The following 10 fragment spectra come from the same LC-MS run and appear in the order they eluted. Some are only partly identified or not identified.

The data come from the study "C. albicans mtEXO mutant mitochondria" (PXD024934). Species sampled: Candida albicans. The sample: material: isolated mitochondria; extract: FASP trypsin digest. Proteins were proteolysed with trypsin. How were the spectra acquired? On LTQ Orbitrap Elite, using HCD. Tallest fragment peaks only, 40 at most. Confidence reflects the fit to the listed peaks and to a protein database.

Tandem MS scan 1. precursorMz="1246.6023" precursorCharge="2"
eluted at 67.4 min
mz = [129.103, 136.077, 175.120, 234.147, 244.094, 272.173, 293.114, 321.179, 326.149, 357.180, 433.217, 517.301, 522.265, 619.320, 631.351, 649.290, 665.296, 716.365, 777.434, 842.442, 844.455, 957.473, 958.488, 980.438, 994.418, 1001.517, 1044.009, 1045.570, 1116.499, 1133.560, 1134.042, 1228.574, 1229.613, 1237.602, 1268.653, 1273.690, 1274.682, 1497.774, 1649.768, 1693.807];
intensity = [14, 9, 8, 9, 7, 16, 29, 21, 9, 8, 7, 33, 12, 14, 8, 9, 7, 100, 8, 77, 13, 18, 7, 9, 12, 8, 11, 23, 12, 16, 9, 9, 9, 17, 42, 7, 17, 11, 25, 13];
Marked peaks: 842.442 y8 | 1268.653 y12 | 517.301 y5 | 293.114 b2 | 1649.768 b14 | 321.179 y3 | 957.473 y9 | 1237.602 parent-NH3^2+ | 129.103 y1-H2O | 994.418 b8 | 1497.774 y14 | 649.290 b5 | 326.149 int PNN | 136.077 imm Y | 234.147 y2 | 631.351 y6 | 357.180 int EIN | 244.094 int NE
Top hit: YEINEETDTKPTIDPNNPVSSK as its M+1 isotope - 90%
Molecular formula: C106H167N27O42 | Observed mass: 2491.190 Da (M+1 peak)

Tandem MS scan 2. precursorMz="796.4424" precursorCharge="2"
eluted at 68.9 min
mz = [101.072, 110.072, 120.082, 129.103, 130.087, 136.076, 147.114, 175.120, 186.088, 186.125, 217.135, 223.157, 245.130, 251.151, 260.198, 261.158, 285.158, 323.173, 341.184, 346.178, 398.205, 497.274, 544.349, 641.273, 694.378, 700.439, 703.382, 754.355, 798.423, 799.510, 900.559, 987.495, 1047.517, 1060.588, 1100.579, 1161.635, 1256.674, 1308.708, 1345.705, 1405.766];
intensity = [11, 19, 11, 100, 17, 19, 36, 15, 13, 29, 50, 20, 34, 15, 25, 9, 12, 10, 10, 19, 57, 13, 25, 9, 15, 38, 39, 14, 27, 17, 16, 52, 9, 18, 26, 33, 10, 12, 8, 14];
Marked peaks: 129.103 y1-H2O | 703.382 y13^2+ | 700.439 y7 | 147.114 y1 | 1161.635 y11 | 186.125 b2 | 544.349 y5 | 260.198 y2 | 346.178 int PFT | 1060.588 y10 | 130.087 y1-NH3 | 799.510 y8 | 900.559 y9 | 694.378 y13-H2O^2+ | 1405.766 y13 | 285.158 int VGQ | 1308.708 y12 | 120.082 imm F | 101.072 imm Q
Top hit: GKPFTC(cam)TVGVGQVIK as its M+1 isotope - 99%
Molecular formula: C71H119N19O20S | Observed mass: 1590.870 Da (M+1 peak)

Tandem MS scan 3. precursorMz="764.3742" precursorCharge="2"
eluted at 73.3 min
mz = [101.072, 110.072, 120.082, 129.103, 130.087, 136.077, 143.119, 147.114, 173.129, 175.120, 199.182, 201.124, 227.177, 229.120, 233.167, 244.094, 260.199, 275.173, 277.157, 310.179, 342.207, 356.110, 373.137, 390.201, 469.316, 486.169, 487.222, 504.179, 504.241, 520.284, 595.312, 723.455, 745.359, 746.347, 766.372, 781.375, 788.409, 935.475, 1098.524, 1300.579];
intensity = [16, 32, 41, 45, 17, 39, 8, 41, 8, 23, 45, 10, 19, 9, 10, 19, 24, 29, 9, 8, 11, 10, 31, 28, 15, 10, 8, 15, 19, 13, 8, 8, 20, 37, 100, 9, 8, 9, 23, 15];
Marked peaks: 129.103 y1-H2O | 199.182 a2 | 147.114 y1 | 136.077 imm Y | 260.199 y2 | 1098.524 y10 | 227.177 b2 | 130.087 y1-NH3 | 1300.579 y12 | 342.207 b3 | 781.375 y7 | 595.312 y5
Top hit: IIDSPGYGEYGDLK as its M+1 isotope - 99%
Molecular formula: C69H103N15O24 | Observed mass: 1526.734 Da (M+1 peak)

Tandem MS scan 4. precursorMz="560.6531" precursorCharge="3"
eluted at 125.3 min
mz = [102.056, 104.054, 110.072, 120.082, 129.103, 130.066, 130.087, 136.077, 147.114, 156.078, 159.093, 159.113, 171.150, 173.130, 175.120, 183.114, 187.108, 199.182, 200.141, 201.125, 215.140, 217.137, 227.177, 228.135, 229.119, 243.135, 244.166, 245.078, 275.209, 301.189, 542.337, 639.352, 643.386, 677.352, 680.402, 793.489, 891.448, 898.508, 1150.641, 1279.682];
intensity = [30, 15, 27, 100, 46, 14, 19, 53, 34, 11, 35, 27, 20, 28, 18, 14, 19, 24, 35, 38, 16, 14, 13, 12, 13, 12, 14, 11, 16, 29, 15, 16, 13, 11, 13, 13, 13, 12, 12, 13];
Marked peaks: 136.077 imm Y | 129.103 y1-H2O | 201.125 b2 | 147.114 y1 | 102.056 imm E | 173.130 a2 | 130.087 y1-NH3 | 275.209 y2 | 183.114 b2-H2O | 793.489 y6 | 680.402 y5 | 1279.682 y10 | 1150.641 y9
Top hit: LSVVEDELLEYIKK as its M+2 isotope - 99%
Molecular formula: C77H128N16O25 | Observed mass: 1678.937 Da (M+2 peak)

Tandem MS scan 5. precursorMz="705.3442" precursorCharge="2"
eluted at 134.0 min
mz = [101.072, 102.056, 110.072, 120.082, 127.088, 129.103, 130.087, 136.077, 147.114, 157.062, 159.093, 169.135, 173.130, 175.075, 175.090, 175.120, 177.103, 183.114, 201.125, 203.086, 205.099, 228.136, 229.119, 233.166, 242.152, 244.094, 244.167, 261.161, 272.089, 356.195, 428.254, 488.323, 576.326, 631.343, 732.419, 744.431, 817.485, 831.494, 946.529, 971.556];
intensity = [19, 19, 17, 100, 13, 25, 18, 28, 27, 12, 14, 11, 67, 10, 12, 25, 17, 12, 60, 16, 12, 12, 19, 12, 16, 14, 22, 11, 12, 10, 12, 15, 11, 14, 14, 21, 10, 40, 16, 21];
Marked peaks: 120.082 imm F | 831.494 y6 | 175.120 y1 | 946.529 y7 | 159.093 imm W | 157.062 b2-H2O | 272.089 b3-H2O | 175.075 b2
Top hit: SSDSSDPLFWLR - 75%
Observed mass: 1408.674 Da

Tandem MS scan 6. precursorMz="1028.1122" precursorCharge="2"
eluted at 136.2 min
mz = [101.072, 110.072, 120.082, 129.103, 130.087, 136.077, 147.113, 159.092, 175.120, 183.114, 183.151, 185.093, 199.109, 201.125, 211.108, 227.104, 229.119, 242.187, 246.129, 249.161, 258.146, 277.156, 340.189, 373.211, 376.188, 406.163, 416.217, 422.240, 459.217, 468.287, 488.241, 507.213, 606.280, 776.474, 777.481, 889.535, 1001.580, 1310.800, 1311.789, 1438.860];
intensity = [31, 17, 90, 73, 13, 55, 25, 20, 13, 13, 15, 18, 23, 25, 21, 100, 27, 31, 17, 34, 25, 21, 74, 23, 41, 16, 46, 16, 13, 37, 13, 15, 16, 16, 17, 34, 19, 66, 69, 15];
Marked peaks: 120.082 imm F | 340.189 int PEL | 129.103 y1-H2O | 136.077 imm Y | 889.535 y16^2+ | 249.161 a2 | 101.072 imm Q | 258.146 y2-NH3 | 147.113 y1 | 277.156 b2 | 1001.580 y9 | 777.481 y6 M+1 | 776.474 y6 | 422.240 y3 | 130.087 y1-NH3
Top hit: IYPELKPLVGPAIQIFQK as its M+1 isotope - 90%
Molecular formula: C100H160N22O24 | Observed mass: 2054.210 Da (M+1 peak)

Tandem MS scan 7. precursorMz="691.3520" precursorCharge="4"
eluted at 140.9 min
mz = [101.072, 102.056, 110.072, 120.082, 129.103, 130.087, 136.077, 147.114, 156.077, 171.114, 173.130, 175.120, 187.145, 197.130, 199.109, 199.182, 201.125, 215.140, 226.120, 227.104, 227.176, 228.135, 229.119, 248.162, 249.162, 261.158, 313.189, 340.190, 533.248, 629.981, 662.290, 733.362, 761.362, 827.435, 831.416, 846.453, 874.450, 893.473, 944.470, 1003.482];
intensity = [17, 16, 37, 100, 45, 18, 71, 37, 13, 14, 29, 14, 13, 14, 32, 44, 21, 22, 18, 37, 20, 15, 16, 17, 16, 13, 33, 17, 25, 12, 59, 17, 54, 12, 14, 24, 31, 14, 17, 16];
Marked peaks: 120.082 imm F | 662.290 b5 | 761.362 b6 | 129.103 y1-H2O | 147.114 y1 | 227.104 int PE | 110.072 imm H | 199.109 int PE-CO | 874.450 b7 | 533.248 b4 | 846.453 a7 | 201.125 int EV-CO | 130.087 y1-NH3 | 340.190 int LPE | 733.362 a6 | 944.470 y16^2+ | 1003.482 y8 | 102.056 imm E | 229.119 int EV | 831.416 y14^2+ | 261.158 y2 | 629.981 y16^3+
Top hit: RFNDEVLPELANFNVHLEESFNK as its M+1 isotope - 90%
Molecular formula: C124H185N33O39 | Observed mass: 2761.379 Da (M+1 peak)

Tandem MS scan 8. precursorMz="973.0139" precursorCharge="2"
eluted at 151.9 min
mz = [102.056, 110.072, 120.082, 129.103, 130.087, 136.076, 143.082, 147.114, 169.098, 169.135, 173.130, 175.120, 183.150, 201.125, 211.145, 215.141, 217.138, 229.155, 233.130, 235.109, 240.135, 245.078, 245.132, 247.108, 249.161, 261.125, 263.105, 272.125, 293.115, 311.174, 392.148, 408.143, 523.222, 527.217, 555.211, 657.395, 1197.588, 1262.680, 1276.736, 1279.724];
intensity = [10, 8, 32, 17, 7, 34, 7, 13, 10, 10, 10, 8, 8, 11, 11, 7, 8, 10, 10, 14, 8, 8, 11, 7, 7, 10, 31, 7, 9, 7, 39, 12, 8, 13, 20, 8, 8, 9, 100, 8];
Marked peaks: 1276.736 y12 | 392.148 b3 | 136.076 imm Y | 120.082 imm F | 263.105 b2 | 555.211 b4 | 235.109 a2 | 527.217 a4 | 408.143 int DEY | 211.145 int IP | 201.125 int LS | 173.130 int LS-CO | 169.098 int PA | 102.056 imm E | 293.115 int EY | 183.150 int IP-CO | 245.078 int DE | 175.120 y1
Top hit: FDEYIPASYLLSSAIVR as its M+1 isotope - 70%
Observed mass: 1944.013 Da (M+1 peak)

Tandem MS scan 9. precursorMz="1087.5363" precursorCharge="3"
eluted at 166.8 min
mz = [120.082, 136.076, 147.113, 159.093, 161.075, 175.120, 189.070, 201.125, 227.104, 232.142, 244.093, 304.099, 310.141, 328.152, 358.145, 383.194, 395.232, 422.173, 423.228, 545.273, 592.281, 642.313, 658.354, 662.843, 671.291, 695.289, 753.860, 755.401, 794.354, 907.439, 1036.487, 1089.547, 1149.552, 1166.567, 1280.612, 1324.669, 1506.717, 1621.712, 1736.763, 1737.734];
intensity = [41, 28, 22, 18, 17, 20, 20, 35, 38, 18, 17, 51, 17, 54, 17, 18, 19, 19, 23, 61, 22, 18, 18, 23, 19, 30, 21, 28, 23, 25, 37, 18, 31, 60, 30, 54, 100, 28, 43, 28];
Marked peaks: 1324.669 y12 | 304.099 b3 | 136.076 imm Y | 662.843 y12^2+ | 147.113 y1 | 592.281 y5 | 189.070 b2 | 422.173 y3 | 159.093 imm W | 161.075 a2
Top hit: GMDIGSTLVLENYVAN(deam)AWPSNHALLGIC(cam)DK as its M+1 isotope - 30% or GMDIGSTLVLEN(deam)YVANAWPSNHALLGIC(cam)DK as its M+1 isotope - 25%
Observed mass: 3259.587 Da (M+1 peak)

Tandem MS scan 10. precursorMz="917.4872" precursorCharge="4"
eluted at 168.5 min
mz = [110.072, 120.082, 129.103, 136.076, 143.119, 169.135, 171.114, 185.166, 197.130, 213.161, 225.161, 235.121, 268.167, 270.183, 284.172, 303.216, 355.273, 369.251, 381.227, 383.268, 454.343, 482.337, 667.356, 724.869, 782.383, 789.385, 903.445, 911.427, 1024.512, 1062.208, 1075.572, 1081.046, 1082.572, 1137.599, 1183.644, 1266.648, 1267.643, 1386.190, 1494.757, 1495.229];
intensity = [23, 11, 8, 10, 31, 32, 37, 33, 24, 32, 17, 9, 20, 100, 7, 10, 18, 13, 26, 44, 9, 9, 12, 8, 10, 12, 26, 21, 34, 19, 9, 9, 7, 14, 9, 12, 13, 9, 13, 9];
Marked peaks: 270.183 b3 | 383.268 b4 | 171.114 b2 | 1024.512 y9 | 185.166 int IV-CO | 169.135 int VP-CO | 213.161 int IV | 143.119 a2 | 381.227 y3 | 197.130 int VP | 110.072 imm H | 911.427 y8 | 268.167 int PVA | 1062.208 y28^3+ | 355.273 a4 | 1137.599 y10 | 1267.643 y11 M+1 | 1494.757 y13 | 667.356 y6 | 1266.648 y11 | 120.082 imm F | 782.383 y7 | 482.337 b5 | 235.121 int PH | 454.343 a5 | 129.103 y1-H2O | 284.172 y2
Top hit: GIVLVPVAFTSDHIETLHELDIEILEDATNPHK as its M+1 isotope - 90%
Molecular formula: C165H261N41O53 | Observed mass: 3665.920 Da (M+1 peak)